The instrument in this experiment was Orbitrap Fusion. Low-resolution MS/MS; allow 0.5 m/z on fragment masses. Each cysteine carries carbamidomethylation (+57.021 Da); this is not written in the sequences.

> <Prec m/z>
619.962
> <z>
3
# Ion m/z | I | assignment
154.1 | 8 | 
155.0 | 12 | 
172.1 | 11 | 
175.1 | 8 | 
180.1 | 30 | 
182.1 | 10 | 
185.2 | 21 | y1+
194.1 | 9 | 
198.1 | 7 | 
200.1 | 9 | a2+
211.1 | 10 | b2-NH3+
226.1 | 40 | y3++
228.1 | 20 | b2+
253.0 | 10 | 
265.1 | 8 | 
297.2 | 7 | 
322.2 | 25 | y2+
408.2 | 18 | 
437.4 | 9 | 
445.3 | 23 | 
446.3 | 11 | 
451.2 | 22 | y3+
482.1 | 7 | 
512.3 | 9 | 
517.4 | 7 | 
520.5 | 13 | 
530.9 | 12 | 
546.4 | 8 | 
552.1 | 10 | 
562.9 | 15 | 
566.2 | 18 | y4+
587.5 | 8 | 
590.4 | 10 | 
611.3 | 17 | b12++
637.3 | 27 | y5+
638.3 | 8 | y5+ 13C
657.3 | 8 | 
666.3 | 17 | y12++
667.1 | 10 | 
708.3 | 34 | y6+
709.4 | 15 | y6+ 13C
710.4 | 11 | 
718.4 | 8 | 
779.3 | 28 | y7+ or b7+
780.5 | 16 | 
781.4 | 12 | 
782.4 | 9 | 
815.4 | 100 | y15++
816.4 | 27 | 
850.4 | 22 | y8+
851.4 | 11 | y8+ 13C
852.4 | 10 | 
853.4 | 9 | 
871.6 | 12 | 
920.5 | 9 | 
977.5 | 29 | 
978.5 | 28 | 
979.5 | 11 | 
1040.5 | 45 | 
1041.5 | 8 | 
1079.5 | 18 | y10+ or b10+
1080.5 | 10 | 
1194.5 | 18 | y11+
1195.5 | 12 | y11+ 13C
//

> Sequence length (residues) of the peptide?
17 residues long.

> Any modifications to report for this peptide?
Yes, it carries a heavy SILAC label on R17.

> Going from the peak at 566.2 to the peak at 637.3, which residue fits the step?
The observed gap, 71.1, agrees with the residue mass of alanine (A), 71.0.

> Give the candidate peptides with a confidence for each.
VQADIHDTQAAAADEHR[+10.0083]
How sure: 99%

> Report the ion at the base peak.
m/z 815.4 represents y15++, namely the last 15 residues (ADIHDTQAAAADEHR), charge 2+.

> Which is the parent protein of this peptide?
TGF-beta-activated kinase 1 and MAP3K7-binding protein 3 (TAB3, Q8N5C8), residues 650 to 666.

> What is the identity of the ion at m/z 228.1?
m/z 228.1 = b2+; the first 2 residues (VQ), charge 1+.

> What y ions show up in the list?
y1, y2, y3, y4, y5, y6, y8, y11, y12 and y15.